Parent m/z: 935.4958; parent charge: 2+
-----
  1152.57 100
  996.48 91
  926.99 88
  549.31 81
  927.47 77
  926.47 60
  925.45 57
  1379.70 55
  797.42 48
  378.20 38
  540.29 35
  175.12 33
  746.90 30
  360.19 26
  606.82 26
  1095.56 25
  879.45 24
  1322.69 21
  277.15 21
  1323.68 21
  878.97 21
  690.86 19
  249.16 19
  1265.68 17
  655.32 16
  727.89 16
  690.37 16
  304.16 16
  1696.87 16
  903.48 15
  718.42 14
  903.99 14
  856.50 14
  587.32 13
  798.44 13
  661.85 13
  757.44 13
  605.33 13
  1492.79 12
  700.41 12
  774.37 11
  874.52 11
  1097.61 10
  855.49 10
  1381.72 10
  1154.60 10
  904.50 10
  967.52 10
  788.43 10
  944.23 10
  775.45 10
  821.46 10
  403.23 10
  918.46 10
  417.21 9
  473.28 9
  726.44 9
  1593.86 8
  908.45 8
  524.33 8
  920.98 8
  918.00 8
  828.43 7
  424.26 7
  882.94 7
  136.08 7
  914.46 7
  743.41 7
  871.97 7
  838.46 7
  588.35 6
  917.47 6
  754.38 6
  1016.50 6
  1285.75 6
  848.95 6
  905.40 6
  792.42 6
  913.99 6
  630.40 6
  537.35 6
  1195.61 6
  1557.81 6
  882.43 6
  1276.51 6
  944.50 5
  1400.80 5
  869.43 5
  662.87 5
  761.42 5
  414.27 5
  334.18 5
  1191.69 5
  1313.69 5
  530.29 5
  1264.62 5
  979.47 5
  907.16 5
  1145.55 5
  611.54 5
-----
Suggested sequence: IYTLGGLGVAGNVDHVER
Reliability: confident
Modified residues: none; Molecular formula: C82H132N24O26; Precursor error: +1.4 ppm; Precursor neutral mass: 1868.977 Da
Identified fragments: y(11) 1152.57, y(9) 996.48, p-17(2+) 926.99, p-18(2+) 926.47, y(8) 925.45, y(14) 1379.70, y(16)(2+) 797.42, b(3) 378.20, y(4) 540.29, y(1) 175.12, y(15)(2+) 746.90, b(3)-18 360.19, y(10) 1095.56, y(13) 1322.69, b(2) 277.15, y(17)(2+) 878.97, a(2) 249.16, y(12) 1265.68, y(5) 655.32, y(14)(2+) 690.37, y(2) 304.16, b(7) 718.42, b(9)-18 856.50, b(6)-18 587.32, y(13)(2+) 661.85, b(8)-18 757.44, b(6) 605.33, y(15) 1492.79, b(7)-18 700.41, b(9) 874.52, y(16)-18(2+) 788.43, b(8) 775.45, y(3) 403.23, b(4)-18 473.28, y(16) 1593.86, Y immonium 136.08, y(6) 754.38, b(14)-17 1313.69, b(5)-18 530.29, y(9)-17 979.47

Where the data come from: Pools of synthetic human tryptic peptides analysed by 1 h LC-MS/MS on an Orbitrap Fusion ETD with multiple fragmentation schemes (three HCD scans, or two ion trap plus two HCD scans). The sample: run type: standard. Ions fragmented via HCD. Origin: chemical peptide synthesis.